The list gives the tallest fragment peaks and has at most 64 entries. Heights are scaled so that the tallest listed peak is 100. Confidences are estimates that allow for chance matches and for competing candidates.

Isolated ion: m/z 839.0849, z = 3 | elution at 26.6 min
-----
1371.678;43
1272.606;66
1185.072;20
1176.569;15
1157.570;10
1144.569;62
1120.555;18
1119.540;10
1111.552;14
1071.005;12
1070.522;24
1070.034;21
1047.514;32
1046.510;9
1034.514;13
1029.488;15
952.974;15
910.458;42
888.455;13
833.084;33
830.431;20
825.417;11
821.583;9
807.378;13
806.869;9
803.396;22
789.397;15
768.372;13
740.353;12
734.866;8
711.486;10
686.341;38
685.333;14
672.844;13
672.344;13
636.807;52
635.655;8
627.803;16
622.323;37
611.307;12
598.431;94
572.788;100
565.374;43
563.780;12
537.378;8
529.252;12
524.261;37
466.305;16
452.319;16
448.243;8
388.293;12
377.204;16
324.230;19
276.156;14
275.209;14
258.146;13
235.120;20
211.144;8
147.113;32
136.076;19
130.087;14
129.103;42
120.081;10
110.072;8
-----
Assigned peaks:
y1+ +K 147.113
y2+ +E 276.156
y3+ +T 377.204
y4+ +A 448.243
y5+ +Y 611.307
y6+ +E 740.353
y8+ +AV 910.458
y9+ +H 1047.514
y9++ 524.261
y10+ +P 1144.569
y10++ 572.788
y11++ +V 622.323
b6+ 768.372
b8+ +NF 1029.488
b9+ +K 1157.570
b10+ +D 1272.606
b10++ 636.807
b11+ +V 1371.678
b11++ 686.341
b12++ +P 734.866
b13++ +H 803.396
b15++ +AV 888.455
b16++ +E 952.974
b17++ +Y 1034.514
b18++ +A 1070.034
b19++ +T 1120.555
b20++ +E 1185.072
y1-H2O+ 129.103
y1-NH3+ 130.087
y2-H2O+ 258.146
y10-H2O++ 563.780
b10-H2O++ 627.803
b19-H2O++ 1111.552
prec-H2O+++ 833.084
PH internal 235.120
imm. H 110.072
imm. F 120.081
imm. Y 136.076
Likeliest peptide: YSFVRDNFKDVPHAVEYATEK
Reliability: 0.99
Modified residues: none
Calculated mass: 2514.2179 Da
Matched intensity: 69%
Bonds covered: 13 of 20
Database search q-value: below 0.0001
Protein match: Outer membrane protein assembly factor BamD (bamD, Q72B03)
Species: Nitratidesulfovibrio vulgaris

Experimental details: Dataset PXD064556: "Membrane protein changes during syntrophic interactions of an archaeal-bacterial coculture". Species listed for the study: Nitratidesulfovibrio vulgaris str. Hildenborough and Methanococcus maripaludis S2. Sample details: material: whole cells; medium: CCMA medium, anaerobic, 37 °C; time: stationary phase. Proteins were digested with trypsin. The peptide ions were fragmented by HCD; the mass spectrometer was Orbitrap Exploris 480.